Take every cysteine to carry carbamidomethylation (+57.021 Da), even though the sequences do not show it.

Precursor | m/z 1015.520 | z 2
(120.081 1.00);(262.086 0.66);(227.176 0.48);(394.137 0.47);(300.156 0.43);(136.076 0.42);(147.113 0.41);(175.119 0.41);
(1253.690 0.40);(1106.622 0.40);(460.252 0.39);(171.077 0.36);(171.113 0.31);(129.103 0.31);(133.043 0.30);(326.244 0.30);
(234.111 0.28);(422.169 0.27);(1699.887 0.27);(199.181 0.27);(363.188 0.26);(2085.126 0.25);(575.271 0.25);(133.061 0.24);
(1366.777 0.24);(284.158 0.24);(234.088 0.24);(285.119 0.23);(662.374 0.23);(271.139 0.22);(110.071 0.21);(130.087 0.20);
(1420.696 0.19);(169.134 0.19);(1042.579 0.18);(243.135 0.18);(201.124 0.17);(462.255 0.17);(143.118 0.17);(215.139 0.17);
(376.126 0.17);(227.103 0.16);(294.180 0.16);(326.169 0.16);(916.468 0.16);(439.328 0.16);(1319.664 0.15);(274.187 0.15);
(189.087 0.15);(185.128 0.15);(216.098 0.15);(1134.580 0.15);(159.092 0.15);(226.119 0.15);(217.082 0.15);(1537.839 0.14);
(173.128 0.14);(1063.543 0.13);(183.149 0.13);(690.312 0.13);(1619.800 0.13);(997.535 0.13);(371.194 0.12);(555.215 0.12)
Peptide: ILVLISHSQDFLNGVCTN - almost certain, 99%
Modifications: only the fixed ones
Chemical formula: C89H144N24O28S
Monoisotopic mass: 2029.0303 Da
Matched intensity: 35%
Cleavage: one end was not made by the enzyme
Explained peaks: Imm-F 120.081; b2 227.176; y3 394.137; b11 1253.690; b10 1106.622; Imm-C(cam) 133.043; b3 326.244; y2 234.111; a2 199.181; y1 133.061; b12 1366.777; internal NGV 271.139; Imm-H 110.071; y3-H2O 376.126; b4 439.328; y2-H2O 216.098; y2-NH3 217.082; b14 1537.839

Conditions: The study covers Spodoptera frugiperda and Trichoplusia ni. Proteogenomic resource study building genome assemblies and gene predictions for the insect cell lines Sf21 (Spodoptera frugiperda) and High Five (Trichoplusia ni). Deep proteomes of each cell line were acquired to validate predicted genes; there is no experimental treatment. Experimental condition: strain: Sf21; material: cells; extract: tryptic peptides, high pH reversed-phase prefractionated; method: MaxQuant Andromeda peak list, HCD FTMS. Digestion was done with trypsin. Fragment m/z values are singly charged equivalents where a charge could be assigned, and as recorded otherwise.